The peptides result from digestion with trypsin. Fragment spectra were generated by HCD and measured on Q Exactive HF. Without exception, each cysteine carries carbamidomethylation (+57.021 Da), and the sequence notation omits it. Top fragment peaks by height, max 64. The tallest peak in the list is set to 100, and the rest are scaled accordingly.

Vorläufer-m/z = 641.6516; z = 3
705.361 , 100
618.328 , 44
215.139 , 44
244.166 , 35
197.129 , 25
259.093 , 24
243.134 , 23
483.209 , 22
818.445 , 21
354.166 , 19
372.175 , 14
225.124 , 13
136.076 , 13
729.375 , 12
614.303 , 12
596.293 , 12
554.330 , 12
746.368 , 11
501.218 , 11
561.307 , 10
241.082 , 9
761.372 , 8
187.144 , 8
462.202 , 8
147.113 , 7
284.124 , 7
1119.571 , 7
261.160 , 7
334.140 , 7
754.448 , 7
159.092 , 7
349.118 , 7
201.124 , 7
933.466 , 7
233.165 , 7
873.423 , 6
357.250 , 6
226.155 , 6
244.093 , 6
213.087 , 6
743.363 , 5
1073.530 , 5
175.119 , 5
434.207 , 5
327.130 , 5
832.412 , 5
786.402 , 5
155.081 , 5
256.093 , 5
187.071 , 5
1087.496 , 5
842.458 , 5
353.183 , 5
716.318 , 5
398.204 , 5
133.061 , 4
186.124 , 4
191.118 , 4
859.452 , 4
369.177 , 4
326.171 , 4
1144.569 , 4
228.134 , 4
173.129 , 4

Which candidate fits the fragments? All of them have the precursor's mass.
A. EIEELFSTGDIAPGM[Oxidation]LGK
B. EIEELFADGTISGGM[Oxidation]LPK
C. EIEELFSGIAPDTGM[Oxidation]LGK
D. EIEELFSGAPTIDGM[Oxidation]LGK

Answer: B, EIEELFADGTISGGM[Oxidation]LPK.

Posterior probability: 0.99
Peak assignments: {"705.361": "y7+", "618.328": "y6+", "215.139": "a2+", "244.166": "y2+", "259.093": "int EE", "243.134": "b2+", "483.209": "b4-H2O+", "818.445": "y8+", "354.166": "b3-H2O+", "372.175": "b3+", "225.124": "b2-H2O+", "614.303": "b5+", "596.293": "b5-H2O+", "554.330": "y6-CH4SO+", "501.218": "b4+", "561.307": "y5+", "241.082": "int EE-H2O", "761.372": "b6+", "147.113": "y1+", "261.160": "int LF", "334.140": "int FAD", "754.448": "y8-CH4SO+", "349.118": "int SGGM[Oxidation]", "201.124": "int IS", "233.165": "int LF-CO", "357.250": "y3+", "226.155": "y2-H2O+", "244.093": "int ADG", "743.363": "b6-H2O+", "1073.530": "y11-H2O+", "832.412": "b7+", "187.071": "int AD", "1087.496": "b10-H2O+", "353.183": "y7++", "1144.569": "y12-H2O+", "173.129": "int IS-CO"}